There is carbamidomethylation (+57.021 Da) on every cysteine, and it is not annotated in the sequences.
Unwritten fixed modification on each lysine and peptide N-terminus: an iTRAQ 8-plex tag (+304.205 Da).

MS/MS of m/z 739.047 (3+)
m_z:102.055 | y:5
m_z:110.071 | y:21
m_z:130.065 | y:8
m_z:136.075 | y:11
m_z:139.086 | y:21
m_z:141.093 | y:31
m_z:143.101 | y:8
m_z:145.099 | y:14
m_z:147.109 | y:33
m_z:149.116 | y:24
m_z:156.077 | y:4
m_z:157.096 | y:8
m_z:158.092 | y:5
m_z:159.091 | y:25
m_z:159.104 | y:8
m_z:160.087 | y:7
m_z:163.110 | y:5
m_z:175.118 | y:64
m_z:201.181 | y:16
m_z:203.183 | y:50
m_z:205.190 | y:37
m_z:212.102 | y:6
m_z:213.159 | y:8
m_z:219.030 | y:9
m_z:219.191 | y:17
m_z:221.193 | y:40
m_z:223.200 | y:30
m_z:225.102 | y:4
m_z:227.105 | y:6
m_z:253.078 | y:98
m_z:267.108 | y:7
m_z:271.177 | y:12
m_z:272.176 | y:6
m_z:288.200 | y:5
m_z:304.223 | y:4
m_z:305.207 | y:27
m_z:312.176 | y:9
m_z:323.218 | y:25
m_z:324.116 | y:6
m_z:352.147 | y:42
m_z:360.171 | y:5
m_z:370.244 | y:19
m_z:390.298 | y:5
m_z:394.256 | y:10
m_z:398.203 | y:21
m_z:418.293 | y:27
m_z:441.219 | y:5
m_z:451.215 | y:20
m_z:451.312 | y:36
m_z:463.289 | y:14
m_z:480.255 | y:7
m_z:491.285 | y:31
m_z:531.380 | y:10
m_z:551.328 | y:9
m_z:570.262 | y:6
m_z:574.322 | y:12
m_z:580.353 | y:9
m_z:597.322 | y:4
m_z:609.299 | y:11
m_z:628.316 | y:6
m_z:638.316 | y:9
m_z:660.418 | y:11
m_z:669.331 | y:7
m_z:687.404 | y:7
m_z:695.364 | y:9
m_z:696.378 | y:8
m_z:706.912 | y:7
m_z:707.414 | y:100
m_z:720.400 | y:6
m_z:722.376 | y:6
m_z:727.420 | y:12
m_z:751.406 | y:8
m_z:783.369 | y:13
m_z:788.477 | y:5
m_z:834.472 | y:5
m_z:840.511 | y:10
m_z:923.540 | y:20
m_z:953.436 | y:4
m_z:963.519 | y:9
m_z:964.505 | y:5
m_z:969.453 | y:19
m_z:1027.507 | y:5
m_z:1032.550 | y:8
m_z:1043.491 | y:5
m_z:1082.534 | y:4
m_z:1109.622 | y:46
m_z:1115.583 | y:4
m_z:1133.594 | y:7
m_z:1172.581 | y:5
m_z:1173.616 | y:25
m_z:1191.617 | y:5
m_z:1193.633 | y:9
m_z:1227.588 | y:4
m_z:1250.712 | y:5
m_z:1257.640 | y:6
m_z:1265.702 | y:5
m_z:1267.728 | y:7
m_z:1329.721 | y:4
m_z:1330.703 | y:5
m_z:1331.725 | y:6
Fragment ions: 175.118 -> y1 +R | 312.176 -> y2 +H | 441.219 -> y3 +E | 570.262 -> y4 +E | 669.331 -> y5 +V | 783.369 -> y6 +N | 969.453 -> y7 +W | 1082.534 -> y8 +I | 418.293 -> b1 +I | 531.380 -> b2 +L | 660.418 -> b3 +E | 788.477 -> b4 +Q | 1032.550 -> b6 +ED | 1133.594 -> b7 +T | 158.092 -> y1-17 | 1115.583 -> b7-18 | 390.298 -> a1 | 102.055 -> immonium E | 110.071 -> immonium H | 159.091 -> immonium W
ID: ILEQEDTIWNVEEHR
How sure: confident
Close rivals: none in contention
Modifications: only the fixed ones
Formula: C90[13C]7H151N26[15N]O32
Intensity explained: 18%
Bond coverage: 13 of 14
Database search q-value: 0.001
Order not shown by the fragments: E5-D6

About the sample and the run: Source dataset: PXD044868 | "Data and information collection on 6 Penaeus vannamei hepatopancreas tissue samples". The specimen is from Penaeus vannamei. The sample: material: hepatopancreas; treatment: white spot syndrome virus infection; time: 12 h post infection. The digesting enzyme was trypsin. Spectra were acquired on Q Exactive HF.